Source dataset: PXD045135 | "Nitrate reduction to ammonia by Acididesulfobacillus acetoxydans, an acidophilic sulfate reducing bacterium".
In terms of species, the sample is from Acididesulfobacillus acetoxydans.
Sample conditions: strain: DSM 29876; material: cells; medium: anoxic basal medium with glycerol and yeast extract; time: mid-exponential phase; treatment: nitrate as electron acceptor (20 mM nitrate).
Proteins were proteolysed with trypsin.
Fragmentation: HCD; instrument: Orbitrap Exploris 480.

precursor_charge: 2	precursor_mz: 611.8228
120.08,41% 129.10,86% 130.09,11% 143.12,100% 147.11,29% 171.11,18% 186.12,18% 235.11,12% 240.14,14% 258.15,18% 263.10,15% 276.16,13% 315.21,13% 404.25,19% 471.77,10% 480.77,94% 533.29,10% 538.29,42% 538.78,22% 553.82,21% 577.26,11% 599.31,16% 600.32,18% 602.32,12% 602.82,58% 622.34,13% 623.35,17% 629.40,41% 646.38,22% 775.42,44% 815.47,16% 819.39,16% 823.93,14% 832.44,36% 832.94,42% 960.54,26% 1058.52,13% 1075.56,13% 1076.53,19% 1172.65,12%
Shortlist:
1. FDGKELEKEK [almost certain, 99%]
Modified residues: none
Monoisotopic mass: 1221.6241 Da
Error: +5.7 ppm
Backbone bonds with an ion: 8 of 9
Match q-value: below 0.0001
Fragment ions: 120.08: immonium F, 129.10: y(1)-H2O, 130.09: y(1)-NH3, 147.11: y(1), 186.12: internal-GK, 235.11: a(2), 258.15: y(2)-H2O, 263.10: b(2), 276.16: y(2), 404.25: y(3), 471.77: y(8)-H2O²⁺, 480.77: y(8)²⁺, 533.29: y(4), 538.29: y(9)²⁺, 577.26: b(5), 602.82: precursor-H2O²⁺, 646.38: y(5), 775.42: y(6), 819.39: b(7), 960.54: y(8), 1058.52: b(9)-H2O, 1075.56: y(9), 1076.53: b(9)